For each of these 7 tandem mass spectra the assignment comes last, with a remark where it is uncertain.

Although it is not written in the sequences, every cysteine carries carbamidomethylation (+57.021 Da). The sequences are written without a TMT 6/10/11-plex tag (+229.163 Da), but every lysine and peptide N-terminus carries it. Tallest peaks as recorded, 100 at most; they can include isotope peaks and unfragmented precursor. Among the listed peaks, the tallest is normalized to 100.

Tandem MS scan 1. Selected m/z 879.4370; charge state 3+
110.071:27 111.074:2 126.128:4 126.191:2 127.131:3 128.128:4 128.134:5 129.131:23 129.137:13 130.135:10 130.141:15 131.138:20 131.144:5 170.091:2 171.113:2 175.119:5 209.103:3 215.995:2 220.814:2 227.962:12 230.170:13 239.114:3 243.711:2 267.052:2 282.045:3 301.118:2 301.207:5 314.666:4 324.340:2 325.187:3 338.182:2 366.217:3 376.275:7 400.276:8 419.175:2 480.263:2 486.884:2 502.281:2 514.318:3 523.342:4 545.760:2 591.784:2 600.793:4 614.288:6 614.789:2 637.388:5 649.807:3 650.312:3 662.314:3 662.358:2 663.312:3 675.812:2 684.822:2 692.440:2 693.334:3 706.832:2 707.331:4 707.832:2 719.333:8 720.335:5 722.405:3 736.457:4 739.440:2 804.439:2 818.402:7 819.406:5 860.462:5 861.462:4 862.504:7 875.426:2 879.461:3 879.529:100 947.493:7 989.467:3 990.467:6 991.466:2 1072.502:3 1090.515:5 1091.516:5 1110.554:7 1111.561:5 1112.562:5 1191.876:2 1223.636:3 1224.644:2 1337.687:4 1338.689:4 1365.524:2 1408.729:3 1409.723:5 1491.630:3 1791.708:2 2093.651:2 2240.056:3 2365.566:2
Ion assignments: 175.119 [y1], 338.182 [y2], 662.358 [y5], 860.462 [y7], 947.493 [y8], 1110.554 [y9], 1223.636 [y10], 1337.687 [y11], 1408.729 [y12], 502.281 [b3], 662.314 [b4], 719.333 [b5], 818.402 [b6], 875.426 [b7], 989.467 [b8], 1090.515 [b9], 614.288 [b10(2+)], 649.807 [b11(2+)], 706.832 [b12(2+)], 1072.502 [b9-H2O], 325.187 [int(PIN)], 110.071 [imm(H)], 230.170 [tag ion], 126.128 [reporter], 127.131 [reporter], 128.128 [reporter], 128.134 [reporter], 129.131 [reporter], 129.137 [reporter], 130.135 [reporter], 130.141 [reporter], 131.138 [reporter], 131.144 [reporter], 111.074 [imm(H)+i], 614.789 [b10(2+)+i], 650.312 [b11(2+)+i], 663.312 [b4+i], 707.331 [b12(2+)+i], 707.832 [b12(2+)+2i], 720.335 [b5+i], 819.406 [b6+i], 861.462 [y7+i], 990.467 [b8+i], 991.466 [b8+2i], 1091.516 [b9+i], 1111.561 [y9+i], 1112.562 [y9+2i], 1224.644 [y10+i], 1338.689 [y11+i], 1409.723 [y12+i]
Matches: {"SGQCGVGNTHANIYSPTPINYR isolated at M+1": "99%"}

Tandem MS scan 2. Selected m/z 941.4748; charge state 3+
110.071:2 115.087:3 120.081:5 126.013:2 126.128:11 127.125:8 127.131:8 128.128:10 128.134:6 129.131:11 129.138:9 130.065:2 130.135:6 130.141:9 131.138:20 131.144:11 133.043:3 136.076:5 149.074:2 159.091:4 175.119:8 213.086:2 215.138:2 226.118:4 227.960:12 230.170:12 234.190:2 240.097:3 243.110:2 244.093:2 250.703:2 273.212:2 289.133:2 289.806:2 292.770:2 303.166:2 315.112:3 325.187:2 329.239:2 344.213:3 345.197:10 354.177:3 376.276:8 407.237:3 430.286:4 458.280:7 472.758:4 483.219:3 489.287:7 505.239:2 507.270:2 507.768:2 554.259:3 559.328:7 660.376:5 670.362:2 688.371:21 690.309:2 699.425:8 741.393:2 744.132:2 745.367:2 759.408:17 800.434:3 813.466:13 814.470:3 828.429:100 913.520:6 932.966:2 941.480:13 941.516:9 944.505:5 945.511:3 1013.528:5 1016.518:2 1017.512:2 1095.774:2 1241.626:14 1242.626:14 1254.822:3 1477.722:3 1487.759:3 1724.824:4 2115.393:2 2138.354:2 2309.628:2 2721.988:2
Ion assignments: 175.119 [y1], 688.371 [y5], 759.408 [y6], 1016.518 [y8], 1241.626 [y10], 1487.759 [y12], 489.287 [b3], 699.425 [b5], 813.466 [b6], 944.505 [b7], 670.362 [y5-H2O], 741.393 [y6-H2O], 273.212 [a1], 325.187 [int(PIN)], 354.177 [int(PQQ)], 483.219 [int(PQQE)], 554.259 [int(PQQEA)], 120.081 [imm(F)], 133.043 [imm(C(cam))], 159.091 [imm(W)], 230.170 [tag ion], 126.128 [reporter], 127.125 [reporter], 127.131 [reporter], 128.128 [reporter], 128.134 [reporter], 129.131 [reporter], 129.138 [reporter], 130.135 [reporter], 130.141 [reporter], 131.138 [reporter], 131.144 [reporter], 814.470 [b6+i], 945.511 [b7+i], 1242.626 [y10+i]
Matches: {"ASTPINMCVMFVPQQEAWVVER isolated at M+1": "90%"}

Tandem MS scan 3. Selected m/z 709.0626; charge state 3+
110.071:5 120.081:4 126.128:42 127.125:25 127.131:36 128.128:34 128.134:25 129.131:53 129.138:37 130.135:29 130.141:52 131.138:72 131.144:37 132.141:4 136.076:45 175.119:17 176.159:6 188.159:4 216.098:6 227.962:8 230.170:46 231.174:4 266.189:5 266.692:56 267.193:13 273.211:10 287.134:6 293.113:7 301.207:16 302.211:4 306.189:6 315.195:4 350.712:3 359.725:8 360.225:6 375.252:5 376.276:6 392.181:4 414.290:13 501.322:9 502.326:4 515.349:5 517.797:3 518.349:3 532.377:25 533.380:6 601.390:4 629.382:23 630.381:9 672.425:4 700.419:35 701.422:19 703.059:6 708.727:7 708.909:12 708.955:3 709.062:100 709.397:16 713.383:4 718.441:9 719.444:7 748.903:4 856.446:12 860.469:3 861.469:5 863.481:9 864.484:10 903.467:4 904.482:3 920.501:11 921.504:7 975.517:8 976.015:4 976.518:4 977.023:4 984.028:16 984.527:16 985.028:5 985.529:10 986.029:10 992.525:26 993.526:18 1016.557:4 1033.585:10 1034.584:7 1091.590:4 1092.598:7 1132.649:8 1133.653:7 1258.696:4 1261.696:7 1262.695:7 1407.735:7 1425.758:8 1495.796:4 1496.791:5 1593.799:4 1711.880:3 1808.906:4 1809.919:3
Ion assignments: 175.119 [y1], 532.377 [y2], 266.692 [y2(2+)], 718.441 [y4], 359.725 [y4(2+)], 920.501 [y6], 1033.585 [y7], 1132.649 [y8], 1261.696 [y9], 1495.796 [y11], 301.207 [b1], 414.290 [b2], 501.322 [b3], 629.382 [b4], 700.419 [b5], 863.481 [b6], 992.525 [b7], 1091.590 [b8], 515.349 [y2-NH3], 903.467 [y6-NH3], 1016.557 [y7-NH3], 1407.735 [y10-NH3], 273.211 [a1], 601.390 [a4], 672.425 [a5], 703.059 [precursor-NH3(3+)], 708.727 [precursor(3+)], 216.098 [int(SQ)], 287.134 [int(SQA)], 293.113 [int(YE)], 392.181 [int(YEV)], 136.076 [imm(Y)], 230.170 [tag ion], 126.128 [reporter], 127.125 [reporter], 127.131 [reporter], 128.128 [reporter], 128.134 [reporter], 129.131 [reporter], 129.138 [reporter], 130.135 [reporter], 130.141 [reporter], 131.138 [reporter], 131.144 [reporter], 132.141 [reporter+i], 231.174 [tag ion+i], 267.193 [y2(2+)+i], 302.211 [b1+i], 360.225 [y4(2+)+i], 502.326 [b3+i], 533.380 [y2+i], 630.381 [b4+i], 701.422 [b5+i], 709.062 [precursor(3+)+i], 709.397 [precursor(3+)+2i], 719.444 [y4+i], 864.484 [b6+i], 921.504 [y6+i], 993.526 [b7+i], 1034.584 [y7+i], 1092.598 [b8+i], 1133.653 [y8+i], 1262.695 [y9+i], 1496.791 [y11+i]
Matches: {"AISQAYEVLSDADKR isolated at M+1": "99%"}

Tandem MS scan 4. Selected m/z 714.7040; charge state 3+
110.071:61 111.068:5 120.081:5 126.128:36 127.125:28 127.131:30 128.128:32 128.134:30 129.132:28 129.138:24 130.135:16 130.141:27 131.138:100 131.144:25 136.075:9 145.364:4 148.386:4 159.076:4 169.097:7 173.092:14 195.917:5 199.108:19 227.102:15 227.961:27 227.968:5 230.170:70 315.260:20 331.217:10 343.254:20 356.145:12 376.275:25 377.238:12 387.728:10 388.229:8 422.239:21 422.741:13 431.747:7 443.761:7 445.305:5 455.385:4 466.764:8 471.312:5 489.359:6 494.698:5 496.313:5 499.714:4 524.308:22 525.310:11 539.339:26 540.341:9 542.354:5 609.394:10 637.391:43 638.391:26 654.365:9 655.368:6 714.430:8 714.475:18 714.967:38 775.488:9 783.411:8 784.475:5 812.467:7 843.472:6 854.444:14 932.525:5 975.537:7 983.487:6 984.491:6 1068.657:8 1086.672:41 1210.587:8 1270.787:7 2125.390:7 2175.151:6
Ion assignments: 376.275 [y1], 539.339 [y2], 654.365 [y3], 783.411 [y4], 854.444 [y5], 983.487 [y6], 377.238 [b1], 524.308 [b2], 637.391 [b3], 387.728 [b4(2+)], 932.525 [b6], 466.764 [b6(2+)], 843.472 [b5-H2O], 422.239 [b5-H2O(2+)], 496.313 [a2], 609.394 [a3], 159.076 [int(SA)], 169.097 [int(AP)], 199.108 [int(PE-CO)], 227.102 [int(PE)], 356.145 [int(PEE)], 110.071 [imm(H)], 120.081 [imm(F)], 136.075 [imm(Y)], 230.170 [tag ion], 126.128 [reporter], 127.125 [reporter], 127.131 [reporter], 128.128 [reporter], 128.134 [reporter], 129.132 [reporter], 129.138 [reporter], 130.135 [reporter], 130.141 [reporter], 131.138 [reporter], 131.144 [reporter], 388.229 [b4(2+)+i], 422.741 [b5-H2O(2+)+i], 525.310 [b2+i], 540.341 [y2+i], 638.391 [b3+i], 655.368 [y3+i], 984.491 [y6+i]
Matches: {"FFIHSAPEEAEDYK isolated at M+1": "99%"}

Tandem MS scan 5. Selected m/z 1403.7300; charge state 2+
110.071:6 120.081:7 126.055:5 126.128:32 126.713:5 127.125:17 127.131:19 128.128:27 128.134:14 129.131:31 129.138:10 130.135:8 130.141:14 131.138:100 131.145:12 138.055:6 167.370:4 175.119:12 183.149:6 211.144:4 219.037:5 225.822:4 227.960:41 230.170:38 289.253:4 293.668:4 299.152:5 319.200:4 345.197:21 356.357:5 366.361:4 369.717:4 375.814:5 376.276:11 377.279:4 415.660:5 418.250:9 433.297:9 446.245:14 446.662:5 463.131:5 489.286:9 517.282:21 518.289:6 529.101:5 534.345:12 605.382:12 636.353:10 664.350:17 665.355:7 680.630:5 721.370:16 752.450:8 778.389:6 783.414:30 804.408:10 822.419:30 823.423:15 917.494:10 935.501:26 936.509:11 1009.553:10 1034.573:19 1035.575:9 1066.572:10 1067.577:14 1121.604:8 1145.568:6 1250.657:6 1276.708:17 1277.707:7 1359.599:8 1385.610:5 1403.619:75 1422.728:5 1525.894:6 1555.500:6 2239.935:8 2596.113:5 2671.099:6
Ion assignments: 376.276 [y1], 433.297 [y2], 534.345 [y3], 605.382 [y4], 752.450 [y5], 1009.553 [y7], 1066.572 [y8], 1276.708 [y10], 345.197 [b1], 446.245 [b2], 517.282 [b3], 664.350 [b4], 721.370 [b5], 822.419 [b6], 935.501 [b7], 1034.573 [b8], 1121.604 [b9], 804.408 [b6-H2O], 917.494 [b7-H2O], 1250.657 [b10-H2O], 418.250 [a2], 489.286 [a3], 636.353 [a4], 183.149 [int(PI-CO)], 211.144 [int(PI)], 120.081 [imm(F)], 230.170 [tag ion], 126.128 [reporter], 127.125 [reporter], 127.131 [reporter], 128.128 [reporter], 128.134 [reporter], 129.131 [reporter], 129.138 [reporter], 130.135 [reporter], 130.141 [reporter], 131.138 [reporter], 131.145 [reporter], 377.279 [y1+i], 518.289 [b3+i], 665.355 [b4+i], 823.423 [b6+i], 936.509 [b7+i], 1035.575 [b8+i], 1067.577 [y8+i], 1277.707 [y10+i]
Matches: {"DTAFGTLVSFTCPIGQEFATGK isolated at M+1": "99%"}

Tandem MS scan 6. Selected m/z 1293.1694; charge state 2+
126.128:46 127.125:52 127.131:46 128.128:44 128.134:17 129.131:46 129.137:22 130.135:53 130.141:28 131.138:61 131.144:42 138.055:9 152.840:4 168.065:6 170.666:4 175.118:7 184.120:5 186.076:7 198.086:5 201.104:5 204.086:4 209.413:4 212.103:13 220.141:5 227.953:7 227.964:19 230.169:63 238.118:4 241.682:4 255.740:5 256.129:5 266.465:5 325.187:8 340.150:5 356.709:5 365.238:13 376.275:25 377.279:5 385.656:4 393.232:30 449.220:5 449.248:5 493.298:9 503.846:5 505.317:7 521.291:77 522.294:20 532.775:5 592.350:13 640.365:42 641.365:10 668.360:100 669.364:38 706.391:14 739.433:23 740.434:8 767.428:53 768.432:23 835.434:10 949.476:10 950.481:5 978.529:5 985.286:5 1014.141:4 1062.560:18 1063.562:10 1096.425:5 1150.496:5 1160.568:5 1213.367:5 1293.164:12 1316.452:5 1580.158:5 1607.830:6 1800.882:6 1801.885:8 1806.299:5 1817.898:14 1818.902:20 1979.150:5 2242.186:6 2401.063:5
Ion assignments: 376.275 [y1], 505.317 [y2], 592.350 [y3], 706.391 [y4], 835.434 [y5], 949.476 [y6], 1062.560 [y7], 1817.898 [y14], 393.232 [b1], 521.291 [b2], 668.360 [b3], 767.428 [b4], 978.529 [b6], 1160.568 [y8-NH3], 1800.882 [y14-NH3], 365.238 [a1], 493.298 [a2], 640.365 [a3], 739.433 [a4], 212.103 [int(PN)], 325.187 [int(PNI)], 230.169 [tag ion], 126.128 [reporter], 127.125 [reporter], 127.131 [reporter], 128.128 [reporter], 128.134 [reporter], 129.131 [reporter], 129.137 [reporter], 130.135 [reporter], 130.141 [reporter], 131.138 [reporter], 131.144 [reporter], 377.279 [y1+i], 522.294 [b2+i], 641.365 [a3+i], 669.364 [b3+i], 740.434 [a4+i], 768.432 [b4+i], 950.481 [y6+i], 1063.562 [y7+i], 1801.885 [y14-NH3+i], 1818.902 [y14+i]
Matches: {"YQFVPNINTTDLNENSEK isolated at M+1": "99%"}

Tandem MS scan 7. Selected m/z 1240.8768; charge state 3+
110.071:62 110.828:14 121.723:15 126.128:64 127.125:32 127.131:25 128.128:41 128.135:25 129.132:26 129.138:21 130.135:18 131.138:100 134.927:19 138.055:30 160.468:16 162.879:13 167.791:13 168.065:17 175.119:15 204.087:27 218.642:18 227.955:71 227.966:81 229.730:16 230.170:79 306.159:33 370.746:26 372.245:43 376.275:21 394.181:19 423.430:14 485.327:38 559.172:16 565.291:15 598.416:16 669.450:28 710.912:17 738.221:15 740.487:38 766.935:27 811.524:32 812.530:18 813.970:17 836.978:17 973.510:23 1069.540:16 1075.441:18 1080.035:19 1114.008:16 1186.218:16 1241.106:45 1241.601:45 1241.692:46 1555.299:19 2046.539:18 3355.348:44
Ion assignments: 372.245 [b2], 485.327 [b3], 598.416 [b4], 669.450 [b5], 740.487 [b6], 811.524 [b7], 394.181 [int(QQH)], 110.071 [imm(H)], 230.170 [tag ion], 126.128 [reporter], 127.125 [reporter], 127.131 [reporter], 128.128 [reporter], 128.135 [reporter], 129.132 [reporter], 129.138 [reporter], 130.135 [reporter], 131.138 [reporter], 812.530 [b7+i]
Matches: {"AALLAAAAQQQHQQLEEQHDDDDGDGDDDENQ isolated at M+1": "50%"}

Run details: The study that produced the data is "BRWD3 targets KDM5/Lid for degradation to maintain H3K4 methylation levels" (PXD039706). The biological material was derived from Drosophila melanogaster. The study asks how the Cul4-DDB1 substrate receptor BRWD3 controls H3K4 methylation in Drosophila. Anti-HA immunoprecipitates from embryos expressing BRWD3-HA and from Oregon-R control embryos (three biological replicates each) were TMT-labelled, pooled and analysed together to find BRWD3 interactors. Sample details: material: embryos; time: 18-24 h after egg laying; extract: anti-HA immunoprecipitation; mixed conditions: BRWD3-HA IP and Oregon-R control IP, 3 replicates each. The proteins underwent trypsin digestion. Instrument and fragmentation method: Orbitrap Fusion, HCD.